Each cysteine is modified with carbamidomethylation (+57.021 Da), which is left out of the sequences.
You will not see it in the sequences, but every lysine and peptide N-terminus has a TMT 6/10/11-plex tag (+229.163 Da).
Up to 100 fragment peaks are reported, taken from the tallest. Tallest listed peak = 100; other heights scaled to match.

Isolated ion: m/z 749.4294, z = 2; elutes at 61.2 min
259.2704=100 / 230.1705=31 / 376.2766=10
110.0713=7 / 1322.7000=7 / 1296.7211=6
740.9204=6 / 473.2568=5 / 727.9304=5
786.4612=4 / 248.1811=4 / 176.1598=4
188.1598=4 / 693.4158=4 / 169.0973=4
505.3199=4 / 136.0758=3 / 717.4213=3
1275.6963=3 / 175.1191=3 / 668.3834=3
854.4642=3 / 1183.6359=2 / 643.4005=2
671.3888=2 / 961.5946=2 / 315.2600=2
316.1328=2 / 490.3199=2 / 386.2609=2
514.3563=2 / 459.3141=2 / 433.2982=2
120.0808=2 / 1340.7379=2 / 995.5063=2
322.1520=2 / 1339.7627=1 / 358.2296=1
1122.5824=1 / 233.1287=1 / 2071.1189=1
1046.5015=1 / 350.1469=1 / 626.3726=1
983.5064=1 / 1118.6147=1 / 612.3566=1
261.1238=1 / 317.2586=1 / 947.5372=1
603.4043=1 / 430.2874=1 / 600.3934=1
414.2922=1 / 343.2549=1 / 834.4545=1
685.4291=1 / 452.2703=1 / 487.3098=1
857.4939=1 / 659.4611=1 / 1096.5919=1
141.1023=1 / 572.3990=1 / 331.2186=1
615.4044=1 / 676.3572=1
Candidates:
* QDLEFIM[+15.9949]K, weak
* TSLELGYEK, very weak
Peak assignments (first sequence): 120.08 -> F immonium, 230.17 -> tag ion, 358.23 -> b1, 376.28 -> y1, 459.31 -> y2-CH4SO, 473.26 -> b2, 572.40 -> y3-CH4SO, 717.42 -> parent-CH4SO²⁺, 740.92 -> parent-NH3²⁺, 961.59 -> y6-CH4SO, 1122.58 -> b7

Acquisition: Biological source: Bacillus subtilis PY79. Experimental condition: strain: PY79; material: mature spores; extract: high pH reversed-phase peptide fraction; fraction: 4. The digesting enzyme was trypsin. Spectra were acquired on Orbitrap Fusion.